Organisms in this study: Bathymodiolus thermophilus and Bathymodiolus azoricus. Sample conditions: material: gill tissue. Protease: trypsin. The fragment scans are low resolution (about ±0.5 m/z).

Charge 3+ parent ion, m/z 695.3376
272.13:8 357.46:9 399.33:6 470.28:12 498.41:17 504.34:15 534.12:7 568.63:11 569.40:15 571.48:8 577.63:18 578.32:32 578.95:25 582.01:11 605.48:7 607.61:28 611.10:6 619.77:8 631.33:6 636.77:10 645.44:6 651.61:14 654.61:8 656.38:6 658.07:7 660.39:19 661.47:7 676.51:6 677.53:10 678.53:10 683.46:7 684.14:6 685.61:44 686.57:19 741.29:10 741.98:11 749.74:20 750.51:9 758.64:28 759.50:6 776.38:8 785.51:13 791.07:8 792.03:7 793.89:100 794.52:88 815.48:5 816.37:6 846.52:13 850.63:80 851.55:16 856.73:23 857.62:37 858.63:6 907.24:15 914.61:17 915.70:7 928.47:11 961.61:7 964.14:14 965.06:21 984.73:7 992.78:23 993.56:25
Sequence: VGDLLAQDSSHDWGVSELR
Probability correct: 99%
Mods: none | Elemental formula: C89H138N26O32 | Monoisotopic mass: 2082.9970 Da | Share of listed intensity explained: 34% | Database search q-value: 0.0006 | Neutral mass: 2082.991 Da | Order not fixed by the main ion series: V1-D3, Q7-D8, S9-H11, S16-R19
Interpreted peaks: 272.13 (b3); 399.33 (y3-H2O); 498.41 (b5); 504.34 (y4); 569.40 (b6); 619.77 (b12^2); 636.77 (y11^2); 660.39 (y6); 661.47 (y6+i); 741.29 (b14^2); 758.64 (y13^2); 791.07 (b15^2); 793.89 (y14^2); 846.52 (y7); 850.63 (y15^2); 907.24 (y16^2); 961.61 (y8)